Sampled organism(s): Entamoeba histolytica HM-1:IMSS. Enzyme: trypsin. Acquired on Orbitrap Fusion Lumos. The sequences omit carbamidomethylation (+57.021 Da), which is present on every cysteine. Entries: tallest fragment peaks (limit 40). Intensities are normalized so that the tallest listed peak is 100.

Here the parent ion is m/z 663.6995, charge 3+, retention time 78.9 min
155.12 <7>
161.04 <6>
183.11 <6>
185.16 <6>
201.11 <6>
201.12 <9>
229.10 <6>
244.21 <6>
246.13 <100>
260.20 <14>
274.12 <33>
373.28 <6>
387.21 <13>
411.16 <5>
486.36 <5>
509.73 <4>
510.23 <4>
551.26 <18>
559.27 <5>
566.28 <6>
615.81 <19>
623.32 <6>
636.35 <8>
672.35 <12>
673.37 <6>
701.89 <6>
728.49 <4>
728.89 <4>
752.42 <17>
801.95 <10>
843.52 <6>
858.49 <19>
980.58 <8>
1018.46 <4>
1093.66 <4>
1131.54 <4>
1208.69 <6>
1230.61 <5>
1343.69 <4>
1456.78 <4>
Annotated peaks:
260.20  y2 +LK
373.28  y3 +L
486.36  y4 +L
728.49  y6 +LE
843.52  y7 +D
980.58  y8 +H
1093.66  y9 +L
1208.69  y10 +D
673.37  y11^2+ +H
701.89  y12^2+ +G
752.42  y13^2+ +T
801.95  y14^2+ +V
858.49  y15^2+ +L
274.12  b2 +CI
387.21  b3 +L
246.13  a2
183.11  int VT-18
201.12  int VT
411.16  int TGHD
Suggested sequence: CILVTGHDLHDLELLLK
ID confidence: 0.99
Explained intensity: 66% | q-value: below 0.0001 | Protein: Hydroxylamine reductase, putative (EHI_004600, A0A8U0WP49) | Protein positions: 233-249 | Neutral mass: 1988.077 Da